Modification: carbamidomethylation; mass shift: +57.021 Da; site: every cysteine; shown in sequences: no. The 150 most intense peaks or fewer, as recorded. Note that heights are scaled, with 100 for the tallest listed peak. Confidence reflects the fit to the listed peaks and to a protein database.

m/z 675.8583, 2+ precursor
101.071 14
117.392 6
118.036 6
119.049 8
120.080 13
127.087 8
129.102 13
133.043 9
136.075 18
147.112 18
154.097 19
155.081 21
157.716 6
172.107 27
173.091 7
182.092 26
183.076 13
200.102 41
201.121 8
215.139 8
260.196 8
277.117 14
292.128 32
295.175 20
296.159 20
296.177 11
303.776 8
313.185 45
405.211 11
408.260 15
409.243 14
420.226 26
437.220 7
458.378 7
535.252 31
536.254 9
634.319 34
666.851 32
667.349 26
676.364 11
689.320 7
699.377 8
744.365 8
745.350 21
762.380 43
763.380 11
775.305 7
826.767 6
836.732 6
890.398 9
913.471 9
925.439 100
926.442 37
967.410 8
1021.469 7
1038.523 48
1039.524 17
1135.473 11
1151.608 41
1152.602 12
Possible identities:
* QALLYQVDCLK: confident, 99%
Calculated mass: 1349.7013 Da | Cleavages seen: 9 of 10 | Protein match: Leucine-rich repeat flightless-interacting protein 2-like (LOC116294515, A0A6P8HS56) | Position in protein: 134-144 | Precursor neutral mass: 1349.702 Da | Order taken from the database: Q1-A2
Matched peaks: y7 at 925.439 | y8 at 1038.523 | b3 at 313.185 | y6 at 762.380 | y9 at 1151.608 | b2 at 200.102 | y7 M+1 at 926.442 | y5 at 634.319 | parent-H2O(2+) at 666.851 | YQ internal at 292.128 | y4 at 535.252 | a2 at 172.107 | parent-H2O(2+) M+1 at 667.349 | b2-H2O at 182.092 | y3 at 420.226 | y6-NH3 at 745.350 | b3-H2O at 295.175 | b3-NH3 at 296.159 | imm Y at 136.075 | y1 at 147.112 | y8 M+1 at 1039.524 | b4-H2O at 408.260 | a1 at 101.071 | b4-NH3 at 409.243 | b2-NH3 at 183.076 | y1-H2O at 129.102 | y9 M+1 at 1152.602 | y6 M+1 at 763.380 | LYQ internal at 405.211 | y4 M+1 at 536.254 | b8-H2O at 913.471 | imm C(cam) at 133.043 | y2 at 260.196 | b6-H2O at 699.377 | y6-H2O at 744.365

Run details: Source species: Actinia fragacea. Sample conditions: extract: SDT buffer protein extract, trypsin digest. Digested with trypsin. The instrument was Q Exactive HF.